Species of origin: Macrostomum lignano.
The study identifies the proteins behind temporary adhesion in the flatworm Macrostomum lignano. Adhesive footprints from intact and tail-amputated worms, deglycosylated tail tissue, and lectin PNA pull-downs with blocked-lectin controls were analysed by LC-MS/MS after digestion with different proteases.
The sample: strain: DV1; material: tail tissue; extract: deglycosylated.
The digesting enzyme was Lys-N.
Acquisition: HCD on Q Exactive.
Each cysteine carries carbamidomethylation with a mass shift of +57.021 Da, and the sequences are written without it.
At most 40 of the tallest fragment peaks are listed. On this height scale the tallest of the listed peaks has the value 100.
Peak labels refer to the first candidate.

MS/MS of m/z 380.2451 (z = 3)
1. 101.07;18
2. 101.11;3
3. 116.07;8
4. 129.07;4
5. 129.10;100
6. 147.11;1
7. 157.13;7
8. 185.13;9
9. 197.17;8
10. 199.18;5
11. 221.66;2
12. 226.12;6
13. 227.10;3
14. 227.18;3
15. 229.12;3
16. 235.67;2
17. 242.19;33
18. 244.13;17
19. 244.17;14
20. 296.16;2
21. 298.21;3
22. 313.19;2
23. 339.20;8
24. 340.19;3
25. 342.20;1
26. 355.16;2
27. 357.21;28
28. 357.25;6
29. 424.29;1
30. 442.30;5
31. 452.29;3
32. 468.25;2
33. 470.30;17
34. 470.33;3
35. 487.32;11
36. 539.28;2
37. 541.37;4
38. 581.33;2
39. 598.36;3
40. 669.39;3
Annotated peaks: y1 116.07 | y2 244.17 | y3 357.25 | y4 470.33 | y4++ 235.67 | y5 541.37 | b2 244.13 | b3 357.21 | b4 470.30 | b5 598.36 | b6 669.39 | b2-H2O 226.12 | b2-NH3 227.10 | b3-H2O 339.20 | b3-NH3 340.19 | b4-H2O 452.29 | b5-NH3 581.33 | a1 101.11 | a4 442.30 | int AIL 298.21 | int LQA 313.19 | int DLL 342.20 | imm Q 101.07
Top candidate: KDLLQAILKP
Reliability: very strong
Chemical formula: C53H95N13O14
Calculated mass: 1137.7121 Da
Precursor error: +1.2 ppm
Intensity explained: 45%
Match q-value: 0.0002
Order not fixed by the main ion series: K1-D2